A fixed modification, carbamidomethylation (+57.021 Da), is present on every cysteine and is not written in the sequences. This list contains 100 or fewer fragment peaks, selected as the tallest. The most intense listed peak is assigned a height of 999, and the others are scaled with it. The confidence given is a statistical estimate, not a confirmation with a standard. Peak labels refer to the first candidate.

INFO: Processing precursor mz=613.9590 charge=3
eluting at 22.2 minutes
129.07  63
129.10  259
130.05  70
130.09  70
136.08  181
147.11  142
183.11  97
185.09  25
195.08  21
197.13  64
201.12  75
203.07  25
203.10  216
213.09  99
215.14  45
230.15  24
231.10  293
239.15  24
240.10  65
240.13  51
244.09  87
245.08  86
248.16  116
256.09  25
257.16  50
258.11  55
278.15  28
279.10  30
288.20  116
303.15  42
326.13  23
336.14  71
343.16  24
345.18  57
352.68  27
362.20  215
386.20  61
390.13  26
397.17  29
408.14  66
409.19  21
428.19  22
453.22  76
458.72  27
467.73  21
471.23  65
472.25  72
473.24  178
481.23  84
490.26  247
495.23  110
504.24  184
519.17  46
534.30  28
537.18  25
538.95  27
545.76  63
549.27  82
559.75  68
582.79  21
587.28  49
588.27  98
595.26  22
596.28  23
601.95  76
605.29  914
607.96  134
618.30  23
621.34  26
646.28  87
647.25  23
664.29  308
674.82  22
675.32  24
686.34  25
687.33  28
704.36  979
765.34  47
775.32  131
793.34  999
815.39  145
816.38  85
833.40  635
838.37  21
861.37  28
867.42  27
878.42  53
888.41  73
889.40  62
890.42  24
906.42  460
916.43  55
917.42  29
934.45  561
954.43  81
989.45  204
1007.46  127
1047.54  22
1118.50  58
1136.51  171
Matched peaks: {"147.11": "y1", "248.16": "y2", "362.20": "y3", "490.26": "y4", "605.29": "y5", "303.15": "y5++", "704.36": "y6", "352.68": "y6++", "833.40": "y7", "934.45": "y8", "467.73": "y8++", "1047.54": "y9", "257.16": "b2", "386.20": "b3", "549.27": "b4", "664.29": "b5", "793.34": "b6", "397.17": "b6++", "906.42": "b7", "1007.46": "b8", "504.24": "b8++", "1136.51": "b9", "129.10": "y1-H2O", "130.09": "y1-NH3", "230.15": "y2-H2O", "345.18": "y3-NH3", "472.25": "y4-H2O", "473.24": "y4-NH3", "587.28": "y5-H2O", "588.27": "y5-NH3", "687.33": "y6-NH3", "815.39": "y7-H2O", "816.38": "y7-NH3", "916.43": "y8-H2O", "917.42": "y8-NH3", "458.72": "y8-H2O++", "239.15": "b2-H2O", "240.13": "b2-NH3", "185.09": "b3-NH3++", "646.28": "b5-H2O", "775.32": "b6-H2O", "888.41": "b7-H2O", "889.40": "b7-NH3", "989.45": "b8-H2O", "495.23": "b8-H2O++", "1118.50": "b9-H2O", "559.75": "b9-H2O++", "838.37": "b14-H2O++", "765.34": "a6", "607.96": "prec-H2O+++", "197.13": "int(LT-H2O)", "203.10": "int(TE-CO)", "213.09": "int(TE-H2O)", "215.14": "int(LT)", "231.10": "int(TE)", "240.10": "int(QE-H2O)", "244.09": "int(DQ)", "245.08": "int(DE)", "258.11": "int(QE)", "279.10": "int(YD)", "343.16": "int(VDQ)", "390.13": "int(EYD-H2O)", "408.14": "int(EYD)", "136.08": "immonium Y"}
Top hit: KQEYDELTEVDQNTK, 0.99
Bonds covered: 13 of 14 | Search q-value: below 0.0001 | Protein's organism: Nezara viridula

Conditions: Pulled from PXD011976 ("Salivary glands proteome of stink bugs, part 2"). Material from Nezara viridula was analysed. The sample was digested using trypsin. The measurements were made on Q Exactive Plus.